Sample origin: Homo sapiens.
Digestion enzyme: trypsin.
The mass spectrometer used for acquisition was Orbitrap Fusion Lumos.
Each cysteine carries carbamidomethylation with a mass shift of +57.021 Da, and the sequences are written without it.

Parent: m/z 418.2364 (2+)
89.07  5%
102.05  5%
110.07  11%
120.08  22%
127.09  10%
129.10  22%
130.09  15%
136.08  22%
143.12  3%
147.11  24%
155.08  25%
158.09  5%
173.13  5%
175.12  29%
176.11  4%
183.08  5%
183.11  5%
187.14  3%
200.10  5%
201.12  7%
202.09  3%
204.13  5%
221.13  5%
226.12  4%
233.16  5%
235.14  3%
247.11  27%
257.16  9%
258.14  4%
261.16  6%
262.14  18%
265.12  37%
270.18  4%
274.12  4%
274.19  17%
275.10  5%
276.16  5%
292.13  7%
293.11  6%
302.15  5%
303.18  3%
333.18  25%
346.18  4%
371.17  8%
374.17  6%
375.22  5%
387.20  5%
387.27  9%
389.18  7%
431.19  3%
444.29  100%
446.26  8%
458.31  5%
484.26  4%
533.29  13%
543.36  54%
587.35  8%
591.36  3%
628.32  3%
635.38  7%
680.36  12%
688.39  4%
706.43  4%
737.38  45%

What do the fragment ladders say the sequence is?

Precursor neutral mass is 834.458 Da (m/z 418.2364, charge state 2+).

The y series is read from the C-terminus and starts from water plus a proton (19.018):
y1 175.12: +156.10 = R
y2 274.19: +99.07 = V
y3 387.27: +113.08 = L/I
y4 444.29: +57.02 = G
y5 543.36: +99.07 = V
y6 706.43: +163.07 = Y
MH+ minus the last y ion: 129.04 = E

Matched peptide: EYVGIVR. Calculated mass: 834.460 Da. Note that the steps do not separate L from I.

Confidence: very strong, 99%
Ions assigned:
ion	m/z
y1	175.12
y2	274.19
y3	387.27
y4	444.29
y5	543.36
y6	706.43
b2	293.11
y1-NH3	158.09
y2-NH3	257.16
b2-H2O	275.10
b3-H2O	374.17
b4-H2O	431.19
a1	102.05
a2	265.12
internal VGI	270.18
Imm-Y	136.08